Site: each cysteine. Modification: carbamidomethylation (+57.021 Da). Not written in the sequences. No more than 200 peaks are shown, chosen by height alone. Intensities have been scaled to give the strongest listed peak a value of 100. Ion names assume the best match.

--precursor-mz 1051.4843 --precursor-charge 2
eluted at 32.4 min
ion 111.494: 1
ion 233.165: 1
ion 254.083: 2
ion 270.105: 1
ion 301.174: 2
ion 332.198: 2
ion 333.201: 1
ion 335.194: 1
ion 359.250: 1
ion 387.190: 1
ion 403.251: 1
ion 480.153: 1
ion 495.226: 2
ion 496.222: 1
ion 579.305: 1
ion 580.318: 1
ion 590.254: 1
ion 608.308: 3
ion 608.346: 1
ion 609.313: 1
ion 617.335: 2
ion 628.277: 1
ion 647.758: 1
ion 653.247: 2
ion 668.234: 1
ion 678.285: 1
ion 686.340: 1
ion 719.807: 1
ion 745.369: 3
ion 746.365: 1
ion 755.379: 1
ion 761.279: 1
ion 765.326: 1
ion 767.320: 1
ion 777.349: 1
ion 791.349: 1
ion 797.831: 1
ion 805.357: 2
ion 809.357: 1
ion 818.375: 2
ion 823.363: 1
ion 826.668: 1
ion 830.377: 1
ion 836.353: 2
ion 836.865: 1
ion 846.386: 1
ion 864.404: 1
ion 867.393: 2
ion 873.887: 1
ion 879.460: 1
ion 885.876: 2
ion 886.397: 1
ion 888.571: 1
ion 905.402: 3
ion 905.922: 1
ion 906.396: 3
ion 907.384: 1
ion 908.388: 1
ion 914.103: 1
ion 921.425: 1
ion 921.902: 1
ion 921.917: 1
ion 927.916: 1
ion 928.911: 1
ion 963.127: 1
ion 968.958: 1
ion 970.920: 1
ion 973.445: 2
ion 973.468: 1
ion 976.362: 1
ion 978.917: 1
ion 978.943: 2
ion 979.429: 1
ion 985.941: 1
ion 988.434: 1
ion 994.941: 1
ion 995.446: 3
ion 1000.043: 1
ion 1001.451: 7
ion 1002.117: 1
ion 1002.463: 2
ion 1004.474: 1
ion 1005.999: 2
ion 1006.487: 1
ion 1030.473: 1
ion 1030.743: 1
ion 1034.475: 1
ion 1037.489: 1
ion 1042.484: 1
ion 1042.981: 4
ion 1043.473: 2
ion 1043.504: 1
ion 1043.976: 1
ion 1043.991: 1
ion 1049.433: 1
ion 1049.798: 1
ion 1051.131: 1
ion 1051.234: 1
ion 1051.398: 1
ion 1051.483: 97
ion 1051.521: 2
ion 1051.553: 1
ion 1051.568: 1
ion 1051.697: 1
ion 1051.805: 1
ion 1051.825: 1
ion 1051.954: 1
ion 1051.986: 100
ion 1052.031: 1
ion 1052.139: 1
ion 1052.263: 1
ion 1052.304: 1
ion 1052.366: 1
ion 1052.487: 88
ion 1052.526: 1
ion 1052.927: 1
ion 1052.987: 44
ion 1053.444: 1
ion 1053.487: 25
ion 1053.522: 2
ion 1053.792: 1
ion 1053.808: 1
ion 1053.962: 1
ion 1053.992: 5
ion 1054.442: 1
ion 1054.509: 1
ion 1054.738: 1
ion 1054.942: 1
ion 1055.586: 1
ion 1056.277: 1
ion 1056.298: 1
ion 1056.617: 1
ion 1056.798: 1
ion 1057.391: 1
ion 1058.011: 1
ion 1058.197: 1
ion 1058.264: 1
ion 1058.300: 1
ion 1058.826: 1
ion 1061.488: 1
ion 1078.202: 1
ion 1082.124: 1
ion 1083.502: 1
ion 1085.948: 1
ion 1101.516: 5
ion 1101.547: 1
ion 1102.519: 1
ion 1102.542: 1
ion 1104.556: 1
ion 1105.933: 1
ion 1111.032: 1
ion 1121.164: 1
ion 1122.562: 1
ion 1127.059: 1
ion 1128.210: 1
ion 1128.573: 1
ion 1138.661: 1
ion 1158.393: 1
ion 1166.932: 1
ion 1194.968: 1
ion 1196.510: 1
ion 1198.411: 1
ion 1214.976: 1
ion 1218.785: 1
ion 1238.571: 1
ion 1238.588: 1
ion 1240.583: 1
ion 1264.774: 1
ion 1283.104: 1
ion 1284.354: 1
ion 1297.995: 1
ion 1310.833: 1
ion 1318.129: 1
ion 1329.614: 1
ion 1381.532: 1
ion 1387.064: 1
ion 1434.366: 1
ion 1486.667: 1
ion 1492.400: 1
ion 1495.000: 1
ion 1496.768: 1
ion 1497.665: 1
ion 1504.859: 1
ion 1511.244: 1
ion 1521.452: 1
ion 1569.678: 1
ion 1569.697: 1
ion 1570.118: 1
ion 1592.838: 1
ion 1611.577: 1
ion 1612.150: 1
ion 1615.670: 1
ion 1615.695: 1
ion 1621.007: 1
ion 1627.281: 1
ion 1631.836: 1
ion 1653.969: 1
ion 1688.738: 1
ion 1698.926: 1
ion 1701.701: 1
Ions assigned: a2 (233.165), b3 (332.198), b3+i (333.201), y3 (335.194), y4 (495.226), y5 (608.308), y5+i (609.313), b6 (617.335), y6 (745.369), b7 (777.349), y14^2 (836.353), b8-H2O (846.386), b8 (864.404), y15^2 (885.876), y7 (905.402), y16^2 (921.425), b16^2 (927.916), y17-H2O^2 (985.941), y17^2 (994.941), b9 (1001.451), b9+i (1002.463), y8 (1004.474), p-H2O^2 (1042.484), p-NH3^2 (1042.981), p^2 (1051.483), y9-H2O (1083.502), y9 (1101.516), y9+i (1102.519), y10 (1238.571)
Candidate: IFAVGECSHPVCHLCSTK
Match confidence: 99%
Precursor error: -0.1 ppm; Intensity explained: 28%

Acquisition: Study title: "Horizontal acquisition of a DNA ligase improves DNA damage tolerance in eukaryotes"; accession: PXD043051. The sample material stems from Adineta vaga. The protease here was trypsin. Instrument for these spectra: timsTOF Pro.